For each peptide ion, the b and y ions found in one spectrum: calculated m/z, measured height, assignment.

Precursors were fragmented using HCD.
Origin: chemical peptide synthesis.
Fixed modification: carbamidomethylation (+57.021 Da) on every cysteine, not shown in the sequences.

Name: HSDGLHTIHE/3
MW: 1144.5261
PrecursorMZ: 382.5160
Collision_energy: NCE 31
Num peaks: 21
148.06 57 y1
225.10 26 b2
285.12 100 y2
318.66 44 y5 2+
324.15 39 b6 2+
340.13 16 b3
374.67 63 b7 2+
397.15 47 b4
398.20 15 y3
403.71 12 y7 2+
431.21 11 b8 2+
461.22 3 y8 2+
499.25 34 y4
499.74 5 b9 2+
504.74 14 y9 2+
510.23 69 b5
636.31 17 y5
647.29 6 b6
748.34 7 b7
806.42 4 y7
861.42 9 b8

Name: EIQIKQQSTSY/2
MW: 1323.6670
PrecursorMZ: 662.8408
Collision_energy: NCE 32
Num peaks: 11
182.08 79 y1
243.13 20 b2
269.11 100 y2
370.16 4 y3
371.19 42 b3
484.28 6 b4
740.43 8 b6
841.41 51 y7
868.49 9 b7
954.49 25 y8
1082.55 17 y9

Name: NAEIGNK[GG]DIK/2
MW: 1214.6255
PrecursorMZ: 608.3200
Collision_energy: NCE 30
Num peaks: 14
147.11 18 y1
186.09 63 b2
260.20 18 y2
315.13 66 b3
375.22 7 y3
428.21 5 b4
451.26 7 y7 2+
551.30 16 y9 2+
617.36 5 y4
731.40 13 y5
788.43 100 y6
901.51 64 y7
956.44 7 b8
1030.55 41 y8

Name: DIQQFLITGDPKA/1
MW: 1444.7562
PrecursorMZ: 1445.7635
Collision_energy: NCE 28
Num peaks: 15
315.20 57 y3
357.18 14 b3
485.24 46 b4
487.25 11 y5
588.30 49 y6
632.30 99 b5
701.38 28 y7
745.39 100 b6
814.47 16 y8
858.47 68 b7
959.52 34 b8
961.54 11 y9
1131.57 28 b10
1217.65 4 y11
1330.74 8 y12

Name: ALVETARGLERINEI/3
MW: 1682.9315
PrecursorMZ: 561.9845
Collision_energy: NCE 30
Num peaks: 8
185.13 15 b2
284.20 2 b3
585.83 2 y10 2+
636.36 17 y11 2+
700.88 45 y12 2+
750.41 100 y13 2+
776.93 3 b14 2+
806.95 5 y14 2+

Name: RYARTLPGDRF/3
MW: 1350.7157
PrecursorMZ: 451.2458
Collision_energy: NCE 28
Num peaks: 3
322.19 50 y2
515.78 100 b9 2+
591.29 100 y5

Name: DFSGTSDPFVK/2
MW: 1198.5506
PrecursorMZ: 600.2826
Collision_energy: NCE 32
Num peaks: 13
147.11 13 y1
246.18 11 y2
263.10 48 b2
350.13 10 b3
393.25 4 y3
397.21 1 y7 2+
490.30 100 y4
508.20 2 b5
605.33 7 y5
692.36 19 y6
793.41 16 y7
850.43 41 y8
937.46 87 y9

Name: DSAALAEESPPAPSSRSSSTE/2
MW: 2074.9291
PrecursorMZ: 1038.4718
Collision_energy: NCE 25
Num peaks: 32
249.11 3 y2
274.10 5 b3
345.14 24 b4
423.17 1 y4
458.22 23 b5
510.20 1 y5
529.26 23 b6
601.79 16 y12 2+
658.30 16 b7
666.31 3 y6
753.34 4 y7
774.34 1 y15 2+
787.35 21 b8
809.86 3 y16 2+
840.37 2 y8
866.41 6 y17 2+
870.91 3 b18 2+
874.38 44 b9
901.92 4 y18 2+
914.42 3 b19 2+
937.42 59 y9
964.95 3 b20 2+
971.43 2 b10
1008.46 3 y10
1068.48 1 b11
1105.51 12 y11
1139.52 10 b12
1202.56 100 y12
1289.60 23 y13
1418.64 7 y14
1547.68 4 y15
1618.72 1 y16

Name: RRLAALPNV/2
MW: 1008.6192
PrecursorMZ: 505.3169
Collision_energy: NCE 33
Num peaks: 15
118.09 8 y1
232.13 23 y2
249.17 3 b4 2+
284.69 15 b5 2+
313.21 4 b2
329.18 100 y3
341.23 46 b6 2+
389.76 38 b7 2+
442.27 6 y4
446.78 72 b8 2+
568.37 15 b5
681.45 47 b6
778.50 1 b7
853.53 3 y8
892.55 4 b8

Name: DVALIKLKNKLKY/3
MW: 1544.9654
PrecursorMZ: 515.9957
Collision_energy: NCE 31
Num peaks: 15
182.08 3 y1
215.10 26 b2
286.14 11 b3
310.18 7 y2
399.22 2 b4
423.26 2 y3
517.84 8 y8 2+
574.38 16 y9 2+
630.92 22 y10 2+
665.40 4 y5
666.44 100 y11 2+
682.95 1 b12 2+
793.49 3 y6
906.58 5 y7
1034.67 2 y8

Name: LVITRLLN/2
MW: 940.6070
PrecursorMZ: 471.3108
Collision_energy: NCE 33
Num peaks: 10
133.06 9 y1
213.16 22 b2
246.14 1 y2
515.33 4 y4
583.39 4 b5
616.38 28 y5
696.48 5 b6
729.46 100 y6
809.56 4 b7
828.53 13 y7

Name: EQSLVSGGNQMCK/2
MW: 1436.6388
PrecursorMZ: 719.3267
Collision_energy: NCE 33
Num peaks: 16
147.11 8 y1
258.11 23 b2
307.14 22 y2
345.14 16 b3
438.18 17 y3
458.22 5 b4
557.29 2 b5
566.24 6 y4
680.29 4 y5
701.35 3 b7
737.31 10 y6
794.33 32 y7
881.36 100 y8
980.43 45 y9
1093.51 10 y10
1180.54 27 y11